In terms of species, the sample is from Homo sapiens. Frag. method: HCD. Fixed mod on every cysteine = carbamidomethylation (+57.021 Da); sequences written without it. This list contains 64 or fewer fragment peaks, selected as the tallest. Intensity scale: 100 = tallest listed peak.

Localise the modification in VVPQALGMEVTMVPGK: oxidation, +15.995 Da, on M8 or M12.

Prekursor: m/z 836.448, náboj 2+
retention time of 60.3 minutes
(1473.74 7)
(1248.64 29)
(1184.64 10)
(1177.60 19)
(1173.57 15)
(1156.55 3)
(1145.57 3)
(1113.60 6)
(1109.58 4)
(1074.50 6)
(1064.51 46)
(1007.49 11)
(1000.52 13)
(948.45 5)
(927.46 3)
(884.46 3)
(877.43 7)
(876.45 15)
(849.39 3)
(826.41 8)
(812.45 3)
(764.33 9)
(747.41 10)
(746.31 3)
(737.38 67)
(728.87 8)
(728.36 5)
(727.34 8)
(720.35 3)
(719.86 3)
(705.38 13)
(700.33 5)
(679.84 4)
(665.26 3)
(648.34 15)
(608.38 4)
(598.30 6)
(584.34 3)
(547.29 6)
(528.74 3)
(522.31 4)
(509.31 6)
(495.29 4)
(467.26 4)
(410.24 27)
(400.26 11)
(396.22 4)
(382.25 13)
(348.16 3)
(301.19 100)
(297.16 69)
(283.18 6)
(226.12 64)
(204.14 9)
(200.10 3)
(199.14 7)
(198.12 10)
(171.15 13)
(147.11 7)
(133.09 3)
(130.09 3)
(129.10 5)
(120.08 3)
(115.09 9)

The site of modification is M12; the peptide is VVPQALGMEVTM(ox)VPGK. The fragment evidence, y6+ at 648.34, y7+ at 747.41 and y8+ at 876.45, agrees with M12 but not with M8.

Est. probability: 0.99
Annotation: y3+ = 301.19 | internal-PQA = 297.16 | y14++ = 737.38 | internal-PQ = 226.12 | y10+ = 1064.51 | y12+ = 1248.64 | internal-PQAL = 410.24 | y11+ = 1177.60 | y8+ = 876.45 | y6+ = 648.34 | y4-H2O+ = 382.25 | y10-CH4SO+ = 1000.52 | a2+ = 171.15 | y14-CH4SO++ = 705.38 | y9+ = 1007.49 | y4+ = 400.26 | internal-PQ-CO = 198.12 | y7+ = 747.41 | y12-CH4SO+ = 1184.64 | y2+ = 204.14 | y14-NH3++ = 728.87 | y1+ = 147.11 | b2+ = 199.14 | y14+ = 1473.74 | y5+ = 547.29 | y3-H2O+ = 283.18 | y11-CH4SO+ = 1113.60 | internal-PQALGM = 598.30 | y1-H2O+ = 129.10 | b5+ = 495.29 | y13-H2O++ = 679.84 | internal-VPQA = 396.22 | b6+ = 608.38 | internal-VTM(ox) = 348.16 | y6-CH4SO+ = 584.34 | y1-NH3+ = 130.09 | y8-CH4SO+ = 812.45 | internal-QA = 200.10